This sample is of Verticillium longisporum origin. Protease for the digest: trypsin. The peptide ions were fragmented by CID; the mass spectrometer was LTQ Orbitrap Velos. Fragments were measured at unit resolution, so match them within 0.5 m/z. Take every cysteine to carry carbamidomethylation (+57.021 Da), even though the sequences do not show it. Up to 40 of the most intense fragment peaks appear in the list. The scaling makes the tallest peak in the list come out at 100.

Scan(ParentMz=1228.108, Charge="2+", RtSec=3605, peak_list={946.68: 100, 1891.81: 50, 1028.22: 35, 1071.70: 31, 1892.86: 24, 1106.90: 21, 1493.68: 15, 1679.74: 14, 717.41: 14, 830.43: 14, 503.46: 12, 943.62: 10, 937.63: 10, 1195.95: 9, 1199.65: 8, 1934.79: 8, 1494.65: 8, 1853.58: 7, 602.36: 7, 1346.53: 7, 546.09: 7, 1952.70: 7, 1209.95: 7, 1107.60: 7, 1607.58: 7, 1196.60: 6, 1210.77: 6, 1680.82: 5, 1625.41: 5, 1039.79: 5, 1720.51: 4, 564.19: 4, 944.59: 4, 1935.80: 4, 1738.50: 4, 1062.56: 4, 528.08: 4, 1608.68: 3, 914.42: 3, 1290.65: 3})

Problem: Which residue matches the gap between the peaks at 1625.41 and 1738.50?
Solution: The gap comes to 113.09. The residue that fits is leucine or isoleucine (L/I), residue mass 113.08.

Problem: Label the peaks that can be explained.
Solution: 503.46 -> y5, 602.36 -> y6 +V, 717.41 -> y7 +D, 830.43 -> y8 +L, 943.62 -> y9 +I, 1199.65 -> y11 +QQ, 1346.53 -> y12 +M[Oxidation], 1493.68 -> y13 +F, 1679.74 -> y15 +GE, 1891.81 -> y17 +PD, 946.68 -> y17^2+, 1028.22 -> y18^2+ +Y, 1106.90 -> y20^2+ +AS, 564.19 -> b5, 1625.41 -> b14, 1738.50 -> b15 +L, 1853.58 -> b16 +D, 1952.70 -> b17 +V, 937.63 -> y17-18^2+, 1062.56 -> y19-18^2+, 546.09 -> b5-18, 1607.58 -> b14-18, 1934.79 -> b17-18, 1071.70 -> y10 or y19^2+, 944.59 -> y9 isotope, 1680.82 -> y15 isotope, 1892.86 -> y17 isotope

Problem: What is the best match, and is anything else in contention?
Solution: EIASYPDGEFM[Oxidation]QQILDVSGVLK (very strong)